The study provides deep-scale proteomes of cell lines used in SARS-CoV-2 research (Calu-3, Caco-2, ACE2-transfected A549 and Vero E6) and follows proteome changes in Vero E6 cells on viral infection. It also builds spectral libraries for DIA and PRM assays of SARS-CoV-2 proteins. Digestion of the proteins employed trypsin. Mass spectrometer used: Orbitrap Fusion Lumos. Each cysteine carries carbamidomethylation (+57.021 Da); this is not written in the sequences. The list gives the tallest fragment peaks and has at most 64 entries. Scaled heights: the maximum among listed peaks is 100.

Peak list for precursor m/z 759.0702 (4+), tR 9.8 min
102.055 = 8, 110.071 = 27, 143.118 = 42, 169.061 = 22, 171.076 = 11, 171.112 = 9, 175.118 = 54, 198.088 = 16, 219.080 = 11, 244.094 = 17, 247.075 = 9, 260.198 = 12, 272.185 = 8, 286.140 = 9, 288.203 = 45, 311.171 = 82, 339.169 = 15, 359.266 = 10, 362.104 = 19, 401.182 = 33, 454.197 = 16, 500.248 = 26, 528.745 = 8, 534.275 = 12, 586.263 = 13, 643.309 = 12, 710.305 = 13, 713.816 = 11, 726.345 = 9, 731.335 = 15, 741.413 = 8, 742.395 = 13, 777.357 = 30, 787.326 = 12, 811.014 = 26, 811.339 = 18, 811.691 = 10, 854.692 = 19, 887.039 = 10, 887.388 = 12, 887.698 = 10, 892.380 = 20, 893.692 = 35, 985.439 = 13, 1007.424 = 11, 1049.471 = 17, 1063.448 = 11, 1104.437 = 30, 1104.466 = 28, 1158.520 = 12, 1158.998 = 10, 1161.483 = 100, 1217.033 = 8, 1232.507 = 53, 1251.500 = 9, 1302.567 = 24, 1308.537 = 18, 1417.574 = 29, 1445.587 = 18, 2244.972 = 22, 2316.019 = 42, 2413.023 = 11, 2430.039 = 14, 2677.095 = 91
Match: EGGIDMDAFQEREEGHAGPDDNEEVMR
Conf.: 0.99
Modified residues: none
Formula: C122H185N37O50S2
Monoisotopic mass: 3032.2512 Da
Matched intensity: 54%
Bond coverage: 15 of 26
Neutral mass: 3032.252 Da
Residues the ladder does not order: E1-G3, F9-E14, G15-H16, N22-E23, E24-M26
Ion assignments: a(1) 102.06, imm. H 110.07, int. GI-CO 143.12, b(2)-H2O 169.06, int. GI 171.11, y(1) 175.12, int. DM-CO 219.08, b(3) 244.09, int. DM 247.08, int. GID 286.14, b(4)-H2O 339.17, int. DMD 362.10, b(5)-H2O 454.20, y(4) 534.28, y(13)^2+ 713.82, y(6) 777.36, y(21)^3+ 811.01, y(22)^3+ 854.69, y(7) 892.38, y(8) 1007.42, y(9) 1104.47, y(20)^2+ 1158.52, y(10) 1161.48, y(11) 1232.51, y(19) 2244.97, y(20) 2316.02, y(21)-H2O 2413.02, y(23) 2677.10